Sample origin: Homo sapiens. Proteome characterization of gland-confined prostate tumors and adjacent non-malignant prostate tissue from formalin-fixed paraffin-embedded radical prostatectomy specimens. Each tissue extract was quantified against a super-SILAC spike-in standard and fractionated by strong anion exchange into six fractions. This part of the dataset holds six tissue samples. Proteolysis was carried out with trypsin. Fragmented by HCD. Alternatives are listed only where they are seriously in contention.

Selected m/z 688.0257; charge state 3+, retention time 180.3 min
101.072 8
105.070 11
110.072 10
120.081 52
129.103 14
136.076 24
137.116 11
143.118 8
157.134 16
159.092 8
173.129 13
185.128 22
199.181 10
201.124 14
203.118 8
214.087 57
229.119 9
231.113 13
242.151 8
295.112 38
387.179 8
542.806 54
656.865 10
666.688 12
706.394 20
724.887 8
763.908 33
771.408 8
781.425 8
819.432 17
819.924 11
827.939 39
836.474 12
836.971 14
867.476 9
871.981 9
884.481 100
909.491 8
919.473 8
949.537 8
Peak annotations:
542.806 y9++
656.865 y11++ +LD
706.394 y12++ +V
763.908 y13++ +D
827.939 y14++ +Q
884.481 y15++ +L
295.112 b2 +FM[+15.9949]
819.432 y14-NH3++
231.113 b2-CH4SO
666.688 p-CH4SO+++
201.124 internal LD-CO
229.119 internal LD
242.151 internal LQ
101.072 Q immonium
120.081 F immonium
159.092 W immonium
Candidate: FM[+15.9949]LQDVLDLRGSNWVPR
Confidence in the match: fairly high, 90%
Chemical formula: C92H144N26O26S
Share of listed intensity explained: 58%
Backbone bonds with an ion: 6 of 16
Source protein: Eukaryotic translation initiation factor 4 gamma 1 (EIF4G1, Q04637)
Residues: 977-993
Protein's organism: Homo sapiens
Neutral mass: 2061.055 Da